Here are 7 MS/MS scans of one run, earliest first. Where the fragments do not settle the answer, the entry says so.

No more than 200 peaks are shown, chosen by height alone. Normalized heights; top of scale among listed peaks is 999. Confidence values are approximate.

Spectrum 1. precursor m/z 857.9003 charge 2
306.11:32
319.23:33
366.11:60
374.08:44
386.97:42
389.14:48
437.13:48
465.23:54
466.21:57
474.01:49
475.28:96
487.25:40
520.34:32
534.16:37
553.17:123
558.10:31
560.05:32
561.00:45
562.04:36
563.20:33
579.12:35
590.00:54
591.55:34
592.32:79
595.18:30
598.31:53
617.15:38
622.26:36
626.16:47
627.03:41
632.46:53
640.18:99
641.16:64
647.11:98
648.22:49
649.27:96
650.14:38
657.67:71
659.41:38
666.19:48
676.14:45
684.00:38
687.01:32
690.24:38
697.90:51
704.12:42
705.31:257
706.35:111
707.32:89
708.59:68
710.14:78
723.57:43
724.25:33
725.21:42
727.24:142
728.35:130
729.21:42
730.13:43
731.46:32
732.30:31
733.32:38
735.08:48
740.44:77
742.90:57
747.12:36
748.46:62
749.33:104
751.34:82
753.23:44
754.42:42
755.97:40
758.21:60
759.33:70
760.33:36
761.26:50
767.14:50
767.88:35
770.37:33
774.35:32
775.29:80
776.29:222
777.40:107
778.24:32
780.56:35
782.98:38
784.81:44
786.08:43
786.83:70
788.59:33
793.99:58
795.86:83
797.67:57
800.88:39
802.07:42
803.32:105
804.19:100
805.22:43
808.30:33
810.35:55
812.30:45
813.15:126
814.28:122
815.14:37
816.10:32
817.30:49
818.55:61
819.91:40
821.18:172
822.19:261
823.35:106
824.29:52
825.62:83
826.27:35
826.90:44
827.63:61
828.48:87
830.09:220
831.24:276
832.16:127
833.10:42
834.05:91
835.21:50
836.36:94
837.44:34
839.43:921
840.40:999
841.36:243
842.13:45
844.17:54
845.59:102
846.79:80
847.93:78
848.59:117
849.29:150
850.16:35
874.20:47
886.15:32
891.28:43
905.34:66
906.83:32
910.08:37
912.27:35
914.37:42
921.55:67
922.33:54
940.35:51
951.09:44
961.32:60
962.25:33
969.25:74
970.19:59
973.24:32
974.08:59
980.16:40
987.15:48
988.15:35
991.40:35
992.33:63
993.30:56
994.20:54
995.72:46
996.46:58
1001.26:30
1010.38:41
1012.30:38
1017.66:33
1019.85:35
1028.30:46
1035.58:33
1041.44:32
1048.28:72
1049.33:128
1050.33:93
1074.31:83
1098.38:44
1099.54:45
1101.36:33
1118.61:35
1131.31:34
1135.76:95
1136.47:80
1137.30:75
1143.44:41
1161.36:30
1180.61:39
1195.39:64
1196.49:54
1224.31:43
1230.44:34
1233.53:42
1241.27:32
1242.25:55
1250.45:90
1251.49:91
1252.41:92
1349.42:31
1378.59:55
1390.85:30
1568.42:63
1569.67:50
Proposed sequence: AFFVNSGSEAN(deam)DTQVK 90%; AFFVNSGSEANDTQ(deam)VK 5%
The peaks do not settle the modification site.
Matched intensity: 11%
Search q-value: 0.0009
Peak annotations under the best match:
- b3, 366.11
- y3, 374.08
- b4, 465.23
- y4, 475.28
- b6-NH3, 649.27
- b6-NH3 M+1, 650.14
- y6 or b7-H2O, 705.31
- y7, 776.29
- y7 M+1, 777.40
- b8, 810.35
- y8, 905.34
- b10, 1010.38
- y10, 1049.33
- y10 M+1, 1050.33
- y11, 1136.47
- y12, 1250.45

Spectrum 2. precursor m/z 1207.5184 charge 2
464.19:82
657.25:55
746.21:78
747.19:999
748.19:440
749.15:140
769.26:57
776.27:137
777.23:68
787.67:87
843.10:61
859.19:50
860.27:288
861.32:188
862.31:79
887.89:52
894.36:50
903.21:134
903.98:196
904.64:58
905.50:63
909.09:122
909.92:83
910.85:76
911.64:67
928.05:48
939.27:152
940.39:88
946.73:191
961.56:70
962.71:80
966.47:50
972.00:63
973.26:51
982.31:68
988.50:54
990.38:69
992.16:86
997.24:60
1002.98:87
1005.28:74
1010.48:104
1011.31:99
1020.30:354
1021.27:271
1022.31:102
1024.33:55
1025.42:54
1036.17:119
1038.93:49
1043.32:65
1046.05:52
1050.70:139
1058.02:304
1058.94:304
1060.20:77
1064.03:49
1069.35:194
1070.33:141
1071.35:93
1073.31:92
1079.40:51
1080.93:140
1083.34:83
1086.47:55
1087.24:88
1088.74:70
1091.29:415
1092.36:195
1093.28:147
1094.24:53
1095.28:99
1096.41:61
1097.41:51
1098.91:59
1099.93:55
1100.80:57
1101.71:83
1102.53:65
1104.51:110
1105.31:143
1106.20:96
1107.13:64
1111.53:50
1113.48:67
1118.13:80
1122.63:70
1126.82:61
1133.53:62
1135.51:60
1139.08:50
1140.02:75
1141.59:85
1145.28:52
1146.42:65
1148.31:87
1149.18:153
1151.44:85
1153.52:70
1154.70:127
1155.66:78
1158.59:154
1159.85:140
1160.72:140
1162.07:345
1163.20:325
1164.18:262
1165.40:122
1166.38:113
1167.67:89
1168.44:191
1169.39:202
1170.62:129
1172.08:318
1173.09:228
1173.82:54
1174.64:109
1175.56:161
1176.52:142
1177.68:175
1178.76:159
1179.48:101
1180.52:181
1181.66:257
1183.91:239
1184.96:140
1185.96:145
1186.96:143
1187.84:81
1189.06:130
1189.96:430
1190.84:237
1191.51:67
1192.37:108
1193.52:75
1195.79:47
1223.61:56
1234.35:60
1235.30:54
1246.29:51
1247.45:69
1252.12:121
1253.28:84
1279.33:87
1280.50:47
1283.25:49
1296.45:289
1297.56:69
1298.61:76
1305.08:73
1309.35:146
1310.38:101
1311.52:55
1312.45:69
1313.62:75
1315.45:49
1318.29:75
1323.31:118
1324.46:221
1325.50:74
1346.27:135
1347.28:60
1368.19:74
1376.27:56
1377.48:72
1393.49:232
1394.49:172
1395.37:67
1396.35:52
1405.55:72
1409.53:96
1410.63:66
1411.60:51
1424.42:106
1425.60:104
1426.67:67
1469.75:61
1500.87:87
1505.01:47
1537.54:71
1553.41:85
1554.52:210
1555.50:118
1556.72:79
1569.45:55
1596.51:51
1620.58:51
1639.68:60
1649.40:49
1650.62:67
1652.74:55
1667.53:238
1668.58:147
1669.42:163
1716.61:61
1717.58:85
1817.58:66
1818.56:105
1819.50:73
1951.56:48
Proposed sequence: LGEPAETYEDFAAC(cam)LPAN(deam)EC(cam)R 95%
Matched intensity: 24%
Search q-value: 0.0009
Peak annotations:
- y3, 464.19
- y6, 747.19
- y6 M+1, 748.19
- y7, 860.27
- b8, 861.32
- b8 M+1, 862.31
- b9, 990.38
- y8, 1020.30
- y8 M+1, 1021.27
- y18++, 1058.02
- y9-H2O, 1073.31
- y9, 1091.29
- y9 M+1, 1092.36
- b10, 1105.31
- b10 M+1, 1106.20
- b11-H2O, 1234.35
- b11-H2O M+1, 1235.30
- y11, 1309.35
- y11 M+1, 1310.38
- y12, 1424.42
- y12 M+1, 1425.60
- y13, 1553.41
- b14, 1554.52
- b14 M+1, 1555.50
- b15, 1667.53
- b15 M+1, 1668.58
- y14, 1716.61

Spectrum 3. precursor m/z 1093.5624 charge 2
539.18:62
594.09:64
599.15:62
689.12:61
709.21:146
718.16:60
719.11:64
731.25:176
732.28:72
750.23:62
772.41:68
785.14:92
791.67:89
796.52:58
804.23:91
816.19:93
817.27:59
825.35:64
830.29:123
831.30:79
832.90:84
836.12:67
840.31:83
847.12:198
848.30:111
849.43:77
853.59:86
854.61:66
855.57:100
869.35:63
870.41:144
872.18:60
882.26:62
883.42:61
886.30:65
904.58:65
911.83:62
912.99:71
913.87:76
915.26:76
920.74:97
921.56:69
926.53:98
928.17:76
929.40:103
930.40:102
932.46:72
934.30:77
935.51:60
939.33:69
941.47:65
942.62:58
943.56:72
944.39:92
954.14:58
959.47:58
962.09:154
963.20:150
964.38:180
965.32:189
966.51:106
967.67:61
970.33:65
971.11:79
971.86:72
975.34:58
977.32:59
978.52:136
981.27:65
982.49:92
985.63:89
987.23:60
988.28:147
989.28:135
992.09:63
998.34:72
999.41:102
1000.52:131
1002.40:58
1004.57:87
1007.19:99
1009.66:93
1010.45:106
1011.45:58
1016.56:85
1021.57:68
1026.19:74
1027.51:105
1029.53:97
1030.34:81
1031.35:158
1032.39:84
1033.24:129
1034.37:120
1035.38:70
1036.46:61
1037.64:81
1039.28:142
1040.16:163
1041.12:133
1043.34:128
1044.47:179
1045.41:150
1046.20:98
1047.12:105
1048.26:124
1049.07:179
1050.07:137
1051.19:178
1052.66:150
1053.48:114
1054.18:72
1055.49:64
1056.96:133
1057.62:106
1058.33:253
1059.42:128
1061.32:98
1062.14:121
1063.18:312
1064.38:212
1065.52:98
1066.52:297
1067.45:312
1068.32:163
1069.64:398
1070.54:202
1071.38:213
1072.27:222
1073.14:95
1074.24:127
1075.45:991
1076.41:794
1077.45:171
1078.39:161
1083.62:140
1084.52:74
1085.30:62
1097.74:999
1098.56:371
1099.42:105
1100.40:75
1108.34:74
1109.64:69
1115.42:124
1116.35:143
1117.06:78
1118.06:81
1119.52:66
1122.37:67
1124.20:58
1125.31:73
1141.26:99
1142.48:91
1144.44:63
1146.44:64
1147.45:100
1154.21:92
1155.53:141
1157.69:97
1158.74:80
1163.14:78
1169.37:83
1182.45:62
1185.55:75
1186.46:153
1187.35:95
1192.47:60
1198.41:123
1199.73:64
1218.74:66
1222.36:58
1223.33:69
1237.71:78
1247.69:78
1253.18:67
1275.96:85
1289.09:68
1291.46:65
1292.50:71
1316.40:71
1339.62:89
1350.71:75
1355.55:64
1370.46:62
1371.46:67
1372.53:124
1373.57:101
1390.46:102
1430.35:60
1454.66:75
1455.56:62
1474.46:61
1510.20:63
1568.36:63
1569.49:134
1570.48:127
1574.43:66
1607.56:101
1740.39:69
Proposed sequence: GQAAVALTTGEAADVVNEELAR as its M+1 isotope 99%
Matched intensity: 8%
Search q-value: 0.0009
Peak annotations:
- y6, 731.25
- y6 M+1, 732.28
- y7, 830.29
- y7 M+1, 831.30
- b10, 870.41
- y8, 929.40
- b11-NH3, 982.49
- b11, 999.41
- y9, 1044.47
- y9 M+1, 1045.41
- y10, 1115.42
- y11, 1186.46
- y11 M+1, 1187.35
- y13, 1372.53
- y13 M+1, 1373.57
- b16, 1454.66

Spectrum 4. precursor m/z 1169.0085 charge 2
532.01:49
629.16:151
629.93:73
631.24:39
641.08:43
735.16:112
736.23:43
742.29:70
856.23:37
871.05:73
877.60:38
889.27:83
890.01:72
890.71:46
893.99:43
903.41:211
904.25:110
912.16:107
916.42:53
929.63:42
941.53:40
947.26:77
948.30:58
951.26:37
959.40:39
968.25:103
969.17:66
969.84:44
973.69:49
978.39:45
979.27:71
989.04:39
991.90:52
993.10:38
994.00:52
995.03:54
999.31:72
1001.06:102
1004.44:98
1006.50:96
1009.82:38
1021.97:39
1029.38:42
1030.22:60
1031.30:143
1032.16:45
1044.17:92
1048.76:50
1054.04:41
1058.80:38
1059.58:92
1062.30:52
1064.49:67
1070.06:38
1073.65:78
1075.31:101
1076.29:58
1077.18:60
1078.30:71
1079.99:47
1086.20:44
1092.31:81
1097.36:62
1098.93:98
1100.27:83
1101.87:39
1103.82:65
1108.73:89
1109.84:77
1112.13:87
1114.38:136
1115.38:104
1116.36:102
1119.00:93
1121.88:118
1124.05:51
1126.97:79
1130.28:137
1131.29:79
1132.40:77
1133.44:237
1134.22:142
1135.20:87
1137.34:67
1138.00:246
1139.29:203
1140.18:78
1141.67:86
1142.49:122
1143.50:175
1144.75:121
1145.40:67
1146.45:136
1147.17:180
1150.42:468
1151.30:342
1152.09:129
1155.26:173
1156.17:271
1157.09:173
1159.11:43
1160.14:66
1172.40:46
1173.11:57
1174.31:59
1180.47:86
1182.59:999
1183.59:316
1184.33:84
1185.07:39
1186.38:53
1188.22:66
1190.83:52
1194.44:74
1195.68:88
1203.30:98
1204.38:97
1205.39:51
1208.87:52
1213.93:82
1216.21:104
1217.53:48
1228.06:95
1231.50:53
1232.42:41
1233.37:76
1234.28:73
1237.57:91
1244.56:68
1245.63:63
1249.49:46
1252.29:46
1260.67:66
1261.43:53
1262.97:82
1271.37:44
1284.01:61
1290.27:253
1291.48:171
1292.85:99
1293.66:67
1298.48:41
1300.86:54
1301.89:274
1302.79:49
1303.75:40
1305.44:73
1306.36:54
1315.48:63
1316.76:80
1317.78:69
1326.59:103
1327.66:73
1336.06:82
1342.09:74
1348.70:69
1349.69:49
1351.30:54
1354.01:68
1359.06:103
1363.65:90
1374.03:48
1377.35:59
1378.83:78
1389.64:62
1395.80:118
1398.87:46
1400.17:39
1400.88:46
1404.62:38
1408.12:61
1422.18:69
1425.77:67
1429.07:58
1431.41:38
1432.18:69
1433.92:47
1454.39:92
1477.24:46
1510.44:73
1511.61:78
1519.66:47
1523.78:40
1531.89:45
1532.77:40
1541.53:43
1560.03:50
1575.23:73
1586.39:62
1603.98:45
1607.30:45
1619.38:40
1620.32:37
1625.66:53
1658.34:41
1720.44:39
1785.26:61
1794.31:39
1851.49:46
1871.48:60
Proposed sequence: FQFEC(cam)GNYSGAADFLYQYR as its M+1 isotope 90%
Matched intensity: 8%
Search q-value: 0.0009
Peak annotations:
- y4, 629.16
- y5, 742.29
- y6, 889.27
- y7, 1004.44
- y8, 1075.31
- y8 M+1, 1076.29
- b9, 1133.44
- y9, 1146.45
- b10-H2O, 1172.40
- y10, 1203.30
- y11, 1290.27
- b12-NH3, 1315.48

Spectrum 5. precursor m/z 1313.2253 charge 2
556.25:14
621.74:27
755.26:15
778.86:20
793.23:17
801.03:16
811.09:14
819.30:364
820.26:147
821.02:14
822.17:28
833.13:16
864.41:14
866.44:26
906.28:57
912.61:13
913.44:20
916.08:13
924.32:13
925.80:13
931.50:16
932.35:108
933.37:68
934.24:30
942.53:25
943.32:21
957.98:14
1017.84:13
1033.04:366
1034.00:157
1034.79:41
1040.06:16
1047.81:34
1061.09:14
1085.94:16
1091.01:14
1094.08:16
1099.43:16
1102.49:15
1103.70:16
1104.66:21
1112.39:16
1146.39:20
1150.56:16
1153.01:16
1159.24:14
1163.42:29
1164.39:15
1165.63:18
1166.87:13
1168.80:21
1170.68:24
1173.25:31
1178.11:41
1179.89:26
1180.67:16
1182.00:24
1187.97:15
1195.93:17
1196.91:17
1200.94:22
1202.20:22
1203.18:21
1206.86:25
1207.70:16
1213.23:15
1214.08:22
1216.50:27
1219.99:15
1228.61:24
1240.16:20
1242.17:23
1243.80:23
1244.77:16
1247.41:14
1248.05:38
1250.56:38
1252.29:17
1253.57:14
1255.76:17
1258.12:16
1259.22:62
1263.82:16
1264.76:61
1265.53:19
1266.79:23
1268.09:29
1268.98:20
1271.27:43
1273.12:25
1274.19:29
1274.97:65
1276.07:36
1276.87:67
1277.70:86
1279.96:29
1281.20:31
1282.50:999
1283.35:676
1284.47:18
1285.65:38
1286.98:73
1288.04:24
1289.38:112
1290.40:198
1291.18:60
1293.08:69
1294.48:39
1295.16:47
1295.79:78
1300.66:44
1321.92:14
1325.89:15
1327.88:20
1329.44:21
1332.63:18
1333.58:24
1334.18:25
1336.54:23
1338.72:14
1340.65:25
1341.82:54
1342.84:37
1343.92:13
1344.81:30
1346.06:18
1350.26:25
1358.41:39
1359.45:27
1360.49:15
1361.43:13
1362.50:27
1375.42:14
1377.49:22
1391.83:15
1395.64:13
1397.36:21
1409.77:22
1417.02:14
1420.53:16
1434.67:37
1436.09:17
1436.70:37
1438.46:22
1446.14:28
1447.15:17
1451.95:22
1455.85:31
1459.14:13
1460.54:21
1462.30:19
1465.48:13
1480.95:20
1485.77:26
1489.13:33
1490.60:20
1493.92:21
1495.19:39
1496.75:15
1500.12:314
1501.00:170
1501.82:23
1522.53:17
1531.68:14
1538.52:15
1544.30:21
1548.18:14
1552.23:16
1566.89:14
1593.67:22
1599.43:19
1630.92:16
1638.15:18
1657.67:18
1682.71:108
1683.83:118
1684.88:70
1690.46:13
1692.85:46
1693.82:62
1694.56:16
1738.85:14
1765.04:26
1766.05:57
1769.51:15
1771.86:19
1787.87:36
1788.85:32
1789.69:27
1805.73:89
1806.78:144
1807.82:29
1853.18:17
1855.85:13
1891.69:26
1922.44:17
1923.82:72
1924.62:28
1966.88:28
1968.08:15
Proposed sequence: unknown

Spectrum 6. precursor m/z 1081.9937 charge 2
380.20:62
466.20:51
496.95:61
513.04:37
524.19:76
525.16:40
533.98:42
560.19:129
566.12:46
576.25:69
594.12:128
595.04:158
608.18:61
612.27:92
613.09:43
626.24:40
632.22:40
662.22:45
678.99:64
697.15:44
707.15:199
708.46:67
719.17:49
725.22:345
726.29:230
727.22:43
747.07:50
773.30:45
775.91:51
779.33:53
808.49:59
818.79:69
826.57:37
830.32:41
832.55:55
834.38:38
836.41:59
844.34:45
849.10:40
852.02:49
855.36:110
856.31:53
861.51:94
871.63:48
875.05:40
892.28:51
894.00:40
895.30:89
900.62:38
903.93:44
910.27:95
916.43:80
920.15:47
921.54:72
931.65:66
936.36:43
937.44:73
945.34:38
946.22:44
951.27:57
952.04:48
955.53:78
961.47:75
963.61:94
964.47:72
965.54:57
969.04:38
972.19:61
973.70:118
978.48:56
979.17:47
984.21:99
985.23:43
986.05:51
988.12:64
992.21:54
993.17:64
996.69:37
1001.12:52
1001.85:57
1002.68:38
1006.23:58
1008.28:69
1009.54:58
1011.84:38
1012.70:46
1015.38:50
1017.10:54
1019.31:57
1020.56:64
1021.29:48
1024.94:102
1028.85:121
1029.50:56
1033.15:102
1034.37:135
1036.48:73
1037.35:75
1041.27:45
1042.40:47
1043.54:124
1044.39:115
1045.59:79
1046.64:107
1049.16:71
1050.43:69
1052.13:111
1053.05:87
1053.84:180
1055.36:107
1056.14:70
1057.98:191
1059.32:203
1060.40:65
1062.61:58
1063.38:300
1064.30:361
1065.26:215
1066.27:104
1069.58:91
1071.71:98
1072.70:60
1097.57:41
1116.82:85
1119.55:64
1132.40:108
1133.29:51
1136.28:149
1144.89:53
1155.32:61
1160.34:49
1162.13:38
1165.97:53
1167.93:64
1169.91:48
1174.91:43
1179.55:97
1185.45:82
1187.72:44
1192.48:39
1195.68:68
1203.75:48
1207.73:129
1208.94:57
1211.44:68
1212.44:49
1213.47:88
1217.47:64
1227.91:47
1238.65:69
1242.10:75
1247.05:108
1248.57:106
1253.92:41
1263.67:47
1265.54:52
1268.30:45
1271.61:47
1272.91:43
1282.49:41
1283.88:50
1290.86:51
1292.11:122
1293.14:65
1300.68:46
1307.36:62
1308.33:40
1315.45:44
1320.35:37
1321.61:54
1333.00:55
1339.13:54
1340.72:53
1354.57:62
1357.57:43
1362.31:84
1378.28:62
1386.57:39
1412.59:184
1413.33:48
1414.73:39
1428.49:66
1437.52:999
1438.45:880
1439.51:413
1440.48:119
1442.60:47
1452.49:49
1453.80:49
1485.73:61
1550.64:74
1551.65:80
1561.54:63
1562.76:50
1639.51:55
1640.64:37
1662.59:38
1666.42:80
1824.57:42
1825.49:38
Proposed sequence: FSYVDIPEDLQEMAADYR as its M+1 isotope 99%
Matched intensity: 20%
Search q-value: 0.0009
Peak annotations:
- y4, 524.19
- b5-H2O, 594.12
- y5, 595.04
- b5, 612.27
- b5 M+1, 613.09
- b6-H2O, 707.15
- b6, 725.22
- y7, 855.36
- y7 M+1, 856.31
- b8, 951.27
- b10, 1179.55
- y10, 1211.44
- y10 M+1, 1212.44
- y12, 1437.52
- y12 M+1, 1438.45

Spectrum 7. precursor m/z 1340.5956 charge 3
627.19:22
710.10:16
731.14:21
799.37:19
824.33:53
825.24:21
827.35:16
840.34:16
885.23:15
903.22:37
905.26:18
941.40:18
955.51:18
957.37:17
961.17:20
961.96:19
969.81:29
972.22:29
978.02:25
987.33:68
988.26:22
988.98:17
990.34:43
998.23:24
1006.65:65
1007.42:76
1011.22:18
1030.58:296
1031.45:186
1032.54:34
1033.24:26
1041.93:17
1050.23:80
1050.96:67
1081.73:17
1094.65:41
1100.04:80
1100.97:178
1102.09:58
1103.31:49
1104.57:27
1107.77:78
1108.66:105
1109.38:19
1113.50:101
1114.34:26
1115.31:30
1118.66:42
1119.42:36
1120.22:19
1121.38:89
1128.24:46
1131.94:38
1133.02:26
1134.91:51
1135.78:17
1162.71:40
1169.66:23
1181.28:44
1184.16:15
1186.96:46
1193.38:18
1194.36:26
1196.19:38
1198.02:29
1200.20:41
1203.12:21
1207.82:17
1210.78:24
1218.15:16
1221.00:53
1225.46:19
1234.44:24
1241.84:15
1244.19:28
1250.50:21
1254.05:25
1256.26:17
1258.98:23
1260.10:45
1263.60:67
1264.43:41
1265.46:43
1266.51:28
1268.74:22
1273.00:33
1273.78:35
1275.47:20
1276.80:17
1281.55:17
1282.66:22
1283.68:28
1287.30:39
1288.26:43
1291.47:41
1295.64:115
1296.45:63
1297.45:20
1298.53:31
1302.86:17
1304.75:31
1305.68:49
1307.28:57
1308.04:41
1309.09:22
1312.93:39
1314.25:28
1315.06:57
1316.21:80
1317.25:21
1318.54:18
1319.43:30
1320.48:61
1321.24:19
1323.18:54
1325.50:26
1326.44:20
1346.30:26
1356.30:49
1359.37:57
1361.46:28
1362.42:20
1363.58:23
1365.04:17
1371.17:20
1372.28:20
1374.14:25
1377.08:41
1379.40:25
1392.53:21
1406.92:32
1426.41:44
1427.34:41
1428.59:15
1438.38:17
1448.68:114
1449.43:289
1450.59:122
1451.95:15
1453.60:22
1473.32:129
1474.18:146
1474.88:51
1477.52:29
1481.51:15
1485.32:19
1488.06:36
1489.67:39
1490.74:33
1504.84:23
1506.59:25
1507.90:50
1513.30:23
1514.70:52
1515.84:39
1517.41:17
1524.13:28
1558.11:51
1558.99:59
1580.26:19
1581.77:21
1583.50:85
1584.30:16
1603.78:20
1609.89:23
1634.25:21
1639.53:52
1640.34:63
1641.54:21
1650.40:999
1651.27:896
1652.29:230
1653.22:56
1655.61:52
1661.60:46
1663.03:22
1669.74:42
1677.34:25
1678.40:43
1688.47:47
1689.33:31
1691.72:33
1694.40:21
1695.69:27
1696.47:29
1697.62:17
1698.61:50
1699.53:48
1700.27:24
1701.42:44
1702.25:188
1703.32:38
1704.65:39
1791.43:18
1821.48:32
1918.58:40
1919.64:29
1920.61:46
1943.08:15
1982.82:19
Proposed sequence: VLADEVLYSMPMYGSYVSGPC(cam)DGVYYLYNYDEAGR as its M+3 isotope 45%; VLADEVLYSMPMYGSYVSGPC(cam)DGVYYLYN(deam)YDEAGR as its M+2 isotope 35%; anything else 20%
The extra dalton could be deamidation or an isotope peak.
Peak annotations under the best match:
- b6, 627.19
- y7, 824.33
- y7 M+1, 825.24
- y8, 987.33
- y8 M+1, 988.26
- b10, 1121.38
- y10, 1263.60
- y10 M+1, 1264.43
- y25++, 1448.68

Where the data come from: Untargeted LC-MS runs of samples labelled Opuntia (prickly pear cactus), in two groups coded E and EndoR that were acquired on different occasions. The proteins underwent trypsin digestion. Peptide fragmentation: CID. Fragments were measured at unit resolution, so match them within 0.5 m/z.